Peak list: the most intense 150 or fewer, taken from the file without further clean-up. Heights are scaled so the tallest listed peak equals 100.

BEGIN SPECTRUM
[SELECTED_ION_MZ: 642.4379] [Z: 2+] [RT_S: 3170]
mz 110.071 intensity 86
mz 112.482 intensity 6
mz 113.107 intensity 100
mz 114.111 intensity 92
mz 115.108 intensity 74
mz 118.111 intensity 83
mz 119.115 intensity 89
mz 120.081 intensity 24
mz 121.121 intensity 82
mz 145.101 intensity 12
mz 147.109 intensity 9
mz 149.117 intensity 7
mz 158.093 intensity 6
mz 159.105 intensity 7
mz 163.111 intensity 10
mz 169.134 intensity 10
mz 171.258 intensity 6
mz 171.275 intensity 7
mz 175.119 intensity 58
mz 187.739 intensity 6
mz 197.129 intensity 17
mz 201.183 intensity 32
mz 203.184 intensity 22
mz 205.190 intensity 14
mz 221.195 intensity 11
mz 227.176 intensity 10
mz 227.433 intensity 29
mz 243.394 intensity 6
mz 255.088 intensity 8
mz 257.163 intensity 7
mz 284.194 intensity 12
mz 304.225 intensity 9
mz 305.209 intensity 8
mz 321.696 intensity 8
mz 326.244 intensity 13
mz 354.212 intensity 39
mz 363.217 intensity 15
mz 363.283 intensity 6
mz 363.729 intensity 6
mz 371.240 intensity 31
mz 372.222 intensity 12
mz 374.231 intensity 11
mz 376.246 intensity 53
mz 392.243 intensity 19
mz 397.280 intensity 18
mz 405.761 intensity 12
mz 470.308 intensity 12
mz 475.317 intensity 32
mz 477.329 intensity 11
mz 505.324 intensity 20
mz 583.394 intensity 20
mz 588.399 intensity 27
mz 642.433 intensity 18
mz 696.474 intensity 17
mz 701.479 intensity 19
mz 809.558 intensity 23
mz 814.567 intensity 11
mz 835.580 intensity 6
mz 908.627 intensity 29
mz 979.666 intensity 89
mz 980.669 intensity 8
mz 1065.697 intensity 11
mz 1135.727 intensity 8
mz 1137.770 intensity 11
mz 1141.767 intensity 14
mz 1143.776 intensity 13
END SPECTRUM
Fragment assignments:
tag reporter: 113.107
tag reporter: 114.111
tag reporter: 115.108
tag reporter: 118.111
tag reporter: 119.115
tag reporter: 121.121
y1-NH3: 158.093
y1: 175.119
y2-NH3: 257.163
whole tag: 305.209
int. VII: 326.244
y3-NH3: 354.212
y3: 371.240
b1: 376.246
y4: 470.308
b2: 475.317
y5: 583.394
b3: 588.399
parent²⁺: 642.433
y6: 696.474
b4: 701.479
y7: 809.558
b5: 814.567
y8: 908.627
Match: (itraq8)-AVIILVPVR, probability 0.99
Precursor mass error: -2.4 ppm

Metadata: The origin of the sample is Capra hircus. Recorded for this sample: strain: Anhui white goat; material: ovary; itraq mix: prepubertal and pubertal ovaries. Protease for the digest: trypsin. Recorded on Q Exactive HF.